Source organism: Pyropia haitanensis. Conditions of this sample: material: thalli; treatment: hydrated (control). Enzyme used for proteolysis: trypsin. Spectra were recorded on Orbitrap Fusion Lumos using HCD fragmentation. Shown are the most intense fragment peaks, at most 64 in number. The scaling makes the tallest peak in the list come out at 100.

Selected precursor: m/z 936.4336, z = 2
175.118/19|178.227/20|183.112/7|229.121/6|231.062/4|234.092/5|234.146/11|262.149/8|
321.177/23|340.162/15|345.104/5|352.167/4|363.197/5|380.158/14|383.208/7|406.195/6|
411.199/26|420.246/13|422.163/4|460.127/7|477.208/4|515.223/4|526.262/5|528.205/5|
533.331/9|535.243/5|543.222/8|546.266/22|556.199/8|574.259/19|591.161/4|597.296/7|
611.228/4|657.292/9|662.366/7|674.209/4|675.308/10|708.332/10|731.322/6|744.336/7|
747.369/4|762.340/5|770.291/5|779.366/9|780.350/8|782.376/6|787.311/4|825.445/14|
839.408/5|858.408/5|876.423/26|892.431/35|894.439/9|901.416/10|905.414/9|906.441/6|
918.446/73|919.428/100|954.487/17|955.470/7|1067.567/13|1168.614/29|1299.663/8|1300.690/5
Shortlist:
1. IDDDNMTLEYELVSSK | very strong
Formula: C79H126N18O32S
Matched intensity: 22%
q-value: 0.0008
Precursor neutral mass: 1870.853 Da
Matched peaks:
1168.614	y10
321.177	y3
954.487	y8
825.445	y7
1067.567	y9
420.246	y4
234.146	y2
533.331	y5
556.199	b5-NH3
1299.663	y11
662.366	y6
229.121	b2
535.243	internal LEYE
345.104	internal DDN